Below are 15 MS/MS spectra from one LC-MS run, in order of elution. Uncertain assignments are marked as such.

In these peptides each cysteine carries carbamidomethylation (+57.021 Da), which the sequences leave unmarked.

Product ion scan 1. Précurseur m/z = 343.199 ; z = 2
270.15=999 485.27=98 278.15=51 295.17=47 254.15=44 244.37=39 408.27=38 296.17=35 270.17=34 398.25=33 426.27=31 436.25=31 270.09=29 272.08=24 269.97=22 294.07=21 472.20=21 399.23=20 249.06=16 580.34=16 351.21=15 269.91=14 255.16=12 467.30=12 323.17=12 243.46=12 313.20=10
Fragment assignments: none
Peptide call: not identified

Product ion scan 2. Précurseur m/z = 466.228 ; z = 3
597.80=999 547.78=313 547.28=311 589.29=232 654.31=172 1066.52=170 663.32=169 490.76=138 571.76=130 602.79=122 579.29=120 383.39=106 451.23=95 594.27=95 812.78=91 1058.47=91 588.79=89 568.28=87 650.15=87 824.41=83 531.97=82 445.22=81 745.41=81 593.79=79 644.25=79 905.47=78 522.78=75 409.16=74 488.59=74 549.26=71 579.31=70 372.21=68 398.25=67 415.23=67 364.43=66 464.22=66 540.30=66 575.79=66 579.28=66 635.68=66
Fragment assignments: y9^2 at 547.28, y10^2 at 597.80, y11^2 at 663.32, y10-18^2 at 588.79, y10-17^2 at 589.29, y11-18^2 at 654.31, int(LRQ) at 398.25, y9^2 M+1 at 547.78
Peptide call: AMTNLRQCSTSK
P(correct): 0.90
Explained intensity: 46%

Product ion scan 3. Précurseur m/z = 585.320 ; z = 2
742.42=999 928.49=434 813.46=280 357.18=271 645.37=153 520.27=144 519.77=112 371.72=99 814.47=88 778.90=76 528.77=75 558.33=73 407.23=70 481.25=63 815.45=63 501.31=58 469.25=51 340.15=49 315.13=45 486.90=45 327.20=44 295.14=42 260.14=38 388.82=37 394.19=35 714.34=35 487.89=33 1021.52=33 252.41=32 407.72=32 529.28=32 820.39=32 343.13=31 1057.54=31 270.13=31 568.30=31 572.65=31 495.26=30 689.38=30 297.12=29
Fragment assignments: y4 at 501.31, y5 at 558.33, y6 at 645.37, y7 at 742.42, y7^2 at 371.72, y8 at 813.46, y8^2 at 407.23, y9 at 928.49, y10^2 at 528.77, b3 at 357.18, y10-18^2 at 519.77, y10-17^2 at 520.27, b3-17 at 340.15, int(QDA) at 315.13, int(QVV) at 327.20
Peptide call: LQDAPSGQVVR
P(correct): 0.99
Explained intensity: 74%

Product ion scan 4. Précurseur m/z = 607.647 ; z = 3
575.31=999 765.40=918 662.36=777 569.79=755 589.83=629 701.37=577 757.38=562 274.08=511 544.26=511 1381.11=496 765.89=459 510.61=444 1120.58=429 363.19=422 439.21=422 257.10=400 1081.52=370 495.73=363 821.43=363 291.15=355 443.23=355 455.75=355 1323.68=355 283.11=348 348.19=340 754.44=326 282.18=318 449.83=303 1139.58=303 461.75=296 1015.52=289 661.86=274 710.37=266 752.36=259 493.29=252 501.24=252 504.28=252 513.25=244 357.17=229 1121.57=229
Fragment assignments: y4 at 504.28, y5 at 575.31, y8^2 at 461.75, y10^2 at 569.79, y13^2 at 710.37, y13-18^2 at 701.37, y14-18^2 at 765.40, y14-17^2 at 765.89, int(PLA) at 282.18
Peptide call: CLQPLASETFVAKDNK
P(correct): 0.90
Explained intensity: 29%

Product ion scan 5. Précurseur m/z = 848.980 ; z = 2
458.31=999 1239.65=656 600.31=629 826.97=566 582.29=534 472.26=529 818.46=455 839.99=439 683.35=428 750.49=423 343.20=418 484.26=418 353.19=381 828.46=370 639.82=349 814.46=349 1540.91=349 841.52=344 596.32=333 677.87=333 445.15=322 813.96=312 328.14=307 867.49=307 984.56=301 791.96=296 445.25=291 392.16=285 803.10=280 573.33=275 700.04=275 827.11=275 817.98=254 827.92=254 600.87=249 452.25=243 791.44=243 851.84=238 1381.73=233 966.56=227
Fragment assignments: y4 at 458.31, y5 at 573.33, y9 at 984.56, b4 at 472.26, b6 at 600.31, b12 at 1239.65, y9-18 at 966.56, y9-17^2 at 484.26, b3-18 at 353.19, b6-18 at 582.29, int(TGAL) at 343.20
Peptide call: ALWTGALTPGRDAVLR
P(correct): 0.90
Explained intensity: 36%

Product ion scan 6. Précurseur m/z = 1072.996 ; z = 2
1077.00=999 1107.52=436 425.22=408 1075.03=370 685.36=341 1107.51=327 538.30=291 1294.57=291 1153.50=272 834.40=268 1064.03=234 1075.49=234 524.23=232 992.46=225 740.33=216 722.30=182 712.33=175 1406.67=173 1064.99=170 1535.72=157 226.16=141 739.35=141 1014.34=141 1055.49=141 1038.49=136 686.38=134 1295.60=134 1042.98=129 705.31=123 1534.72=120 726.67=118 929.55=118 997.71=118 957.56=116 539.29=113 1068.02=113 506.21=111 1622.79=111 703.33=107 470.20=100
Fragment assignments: y3 at 425.22, y4 at 538.30, y5 at 685.36, y8 at 992.46, y9 at 1107.51, y12 at 1406.67, y13 at 1534.72, b5 at 524.23, b10 at 1038.49, b11 at 1153.50, b7-17 at 722.30, b8-18 at 834.40, y13 M+1 at 1535.72
Peptide call: YGTTTSQLDADGSYFLYSR
P(correct): 0.90
Explained intensity: 37%

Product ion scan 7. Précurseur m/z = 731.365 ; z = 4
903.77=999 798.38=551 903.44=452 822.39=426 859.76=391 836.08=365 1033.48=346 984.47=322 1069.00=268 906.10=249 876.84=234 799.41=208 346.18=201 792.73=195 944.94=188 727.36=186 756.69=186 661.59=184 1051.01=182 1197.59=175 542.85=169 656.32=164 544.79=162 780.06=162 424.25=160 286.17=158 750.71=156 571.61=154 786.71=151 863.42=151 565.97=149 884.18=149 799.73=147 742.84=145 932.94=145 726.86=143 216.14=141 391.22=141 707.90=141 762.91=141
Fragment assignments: y6 at 822.39, y15^2 at 932.94, y21^3 at 798.38, y22^3 at 836.08, y23^3 at 859.76, y24^3 at 903.44, b3 at 346.18, prec-18^4 at 726.86, y24^3 M+1 at 903.77
Peptide call: TLMALGSLAVTKNDGHYRGDPNWFMK
P(correct): 0.60
Could also be: none of these, probability 0.40

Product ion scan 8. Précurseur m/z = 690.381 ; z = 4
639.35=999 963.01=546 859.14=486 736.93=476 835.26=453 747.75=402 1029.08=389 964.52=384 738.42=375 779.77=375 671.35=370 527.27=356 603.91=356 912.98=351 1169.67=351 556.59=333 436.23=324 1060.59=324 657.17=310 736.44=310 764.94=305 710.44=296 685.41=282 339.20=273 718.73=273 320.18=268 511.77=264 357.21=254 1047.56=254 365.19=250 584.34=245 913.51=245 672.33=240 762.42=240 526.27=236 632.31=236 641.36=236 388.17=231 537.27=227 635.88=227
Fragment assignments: y6 at 526.27, y7 at 639.35, y7^2 at 320.18, y8 at 738.42, y15^2 at 736.44, b17^2 at 912.98, b20^2 at 1060.59, y23-17^2 at 1169.67, int(LKD) at 357.21, int(IGGH) at 365.19, y15^2 M+1 at 736.93
Peptide call: ANAFVAELKDLDPARVNVPVIGGHAGK
P(correct): 0.60
Could also be: none of these, probability 0.40

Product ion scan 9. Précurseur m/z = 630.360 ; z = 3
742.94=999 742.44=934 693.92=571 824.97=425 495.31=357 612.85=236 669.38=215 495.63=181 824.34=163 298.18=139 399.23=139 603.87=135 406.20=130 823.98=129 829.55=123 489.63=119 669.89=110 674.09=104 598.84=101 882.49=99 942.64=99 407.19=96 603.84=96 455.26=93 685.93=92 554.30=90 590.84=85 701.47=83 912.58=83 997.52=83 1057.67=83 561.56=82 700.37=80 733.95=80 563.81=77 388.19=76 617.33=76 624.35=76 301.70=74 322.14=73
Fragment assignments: y5^2 at 301.70, y6 at 701.47, y7 at 829.55, y8 at 942.64, y9 at 1057.67, y12^2 at 693.92, y13^2 at 742.44, y14^2 at 823.98, b3 at 406.20, b3-18 at 388.19, prec-18^3 at 624.35, int(PSL) at 298.18, y13^2 M+1 at 742.94
Peptide call: [+42.0106]-SLYPSLEDLKVDKVIK
P(correct): 0.99
Explained intensity: 50%

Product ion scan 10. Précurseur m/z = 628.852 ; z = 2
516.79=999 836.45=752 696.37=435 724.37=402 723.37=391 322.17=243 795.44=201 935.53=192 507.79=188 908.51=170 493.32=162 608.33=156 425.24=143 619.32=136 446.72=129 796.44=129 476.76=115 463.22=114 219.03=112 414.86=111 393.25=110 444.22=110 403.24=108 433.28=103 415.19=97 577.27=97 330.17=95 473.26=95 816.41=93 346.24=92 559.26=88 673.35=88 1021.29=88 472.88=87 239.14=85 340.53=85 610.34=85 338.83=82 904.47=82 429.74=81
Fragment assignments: y3 at 346.24, y4 at 493.32, y5 at 608.33, y6 at 723.37, y7 at 836.45, y8 at 935.53, y9^2 at 516.79, b3 at 322.17, y9-18^2 at 507.79, int(PVLD) at 425.24
Peptide call: [-17.0265]-QLPVLDDFKAK
P(correct): 0.99
Explained intensity: 46%

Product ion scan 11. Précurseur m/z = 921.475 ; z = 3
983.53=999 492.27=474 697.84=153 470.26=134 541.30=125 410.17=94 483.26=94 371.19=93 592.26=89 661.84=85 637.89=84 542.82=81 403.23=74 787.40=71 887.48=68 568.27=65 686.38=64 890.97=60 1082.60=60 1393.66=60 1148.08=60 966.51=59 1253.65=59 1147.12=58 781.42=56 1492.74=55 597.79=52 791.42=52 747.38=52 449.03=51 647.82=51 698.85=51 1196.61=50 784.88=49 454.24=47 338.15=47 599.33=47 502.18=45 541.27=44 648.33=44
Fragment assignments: y5 at 599.33, y7 at 787.40, y9 at 983.53, y9^2 at 492.27, y10 at 1082.60, y22^2 at 1196.61, b4 at 371.19, b5 at 470.26, b6 at 541.30, b13 at 1393.66, b14 at 1492.74, y9-17 at 966.51, y9-18^2 at 483.26, y12-17 at 1253.65
Peptide call: GAEIVADTFRDFAVSTVPVTSSSHLR
P(correct): 0.90
Explained intensity: 59%

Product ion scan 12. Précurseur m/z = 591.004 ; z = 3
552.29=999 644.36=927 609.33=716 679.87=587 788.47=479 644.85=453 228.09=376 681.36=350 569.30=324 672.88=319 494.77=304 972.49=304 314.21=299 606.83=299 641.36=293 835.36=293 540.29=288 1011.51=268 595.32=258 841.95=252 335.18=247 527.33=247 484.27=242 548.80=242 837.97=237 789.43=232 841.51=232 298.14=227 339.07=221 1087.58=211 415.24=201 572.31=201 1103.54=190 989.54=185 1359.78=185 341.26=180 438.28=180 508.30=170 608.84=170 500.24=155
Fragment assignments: y7 at 788.47, y9^2 at 494.77, y10^2 at 552.29, y11^2 at 608.84, y12^2 at 644.36, y13^2 at 679.87, y8-18 at 841.51, int(SIL) at 314.21
Peptide call: VSILAAIDEASKKLNAQ
P(correct): 0.90
Explained intensity: 32%

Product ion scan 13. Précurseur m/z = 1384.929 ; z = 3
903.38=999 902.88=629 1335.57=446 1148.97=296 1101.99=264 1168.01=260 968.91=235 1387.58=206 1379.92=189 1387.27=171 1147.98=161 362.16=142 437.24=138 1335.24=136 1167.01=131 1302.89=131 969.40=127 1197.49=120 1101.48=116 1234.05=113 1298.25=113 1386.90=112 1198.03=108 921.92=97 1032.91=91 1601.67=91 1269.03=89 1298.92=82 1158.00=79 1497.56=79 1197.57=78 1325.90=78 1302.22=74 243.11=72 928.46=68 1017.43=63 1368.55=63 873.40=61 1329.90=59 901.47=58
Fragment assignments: y3 at 362.16, y13 at 1497.56, y16^2 at 902.88, b12 at 1197.57, b16 at 1601.67, y16^2 M+1 at 903.38
Peptide call: LGLGIDEDDPTADDSSAAVTEEM[+15.9949]PPLEGDDDTSRMEEVD
P(correct): 0.60
Could also be: none of these, probability 0.40

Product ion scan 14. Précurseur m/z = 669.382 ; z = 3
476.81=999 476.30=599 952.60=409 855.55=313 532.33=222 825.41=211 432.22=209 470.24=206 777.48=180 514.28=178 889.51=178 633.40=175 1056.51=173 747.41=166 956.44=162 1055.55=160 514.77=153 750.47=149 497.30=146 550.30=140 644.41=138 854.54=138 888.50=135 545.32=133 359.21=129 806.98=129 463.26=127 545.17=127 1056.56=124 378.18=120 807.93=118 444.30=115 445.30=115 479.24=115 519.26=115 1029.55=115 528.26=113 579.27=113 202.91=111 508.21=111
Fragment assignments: y4 at 444.30, y6 at 644.41, y8 at 854.54, y9^2 at 476.30, y12^2 at 633.40, y16^2 at 888.50, b3 at 378.18, b8 at 956.44, b9^2 at 528.26, b9-18^2 at 519.26
Peptide call: MVFESFSKVPPLISGIVR
P(correct): 0.90
Explained intensity: 24%

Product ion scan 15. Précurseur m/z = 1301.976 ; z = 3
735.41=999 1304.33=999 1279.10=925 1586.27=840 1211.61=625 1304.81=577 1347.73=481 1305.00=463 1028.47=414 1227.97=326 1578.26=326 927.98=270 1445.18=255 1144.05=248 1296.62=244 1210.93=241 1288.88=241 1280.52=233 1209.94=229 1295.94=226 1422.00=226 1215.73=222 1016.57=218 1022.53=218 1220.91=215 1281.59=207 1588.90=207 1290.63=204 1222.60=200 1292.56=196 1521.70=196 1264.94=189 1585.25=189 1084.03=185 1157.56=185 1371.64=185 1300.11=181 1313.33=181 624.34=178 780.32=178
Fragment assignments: y7 at 735.41, y10 at 1016.57, y13 at 1347.73, b19^2 at 1084.03, b20^2 at 1157.56, b22^2 at 1279.10, b28^2 at 1585.25, b6-17 at 780.32
Peptide call: YLNQDYAALRDECLEAGALFQDPSFPALPSSLGFK
P(correct): 0.60
Could also be: none of these, probability 0.40

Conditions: Species sampled: Ovis aries. Digested with trypsin. Tandem mass spectra were obtained on timsTOF Pro.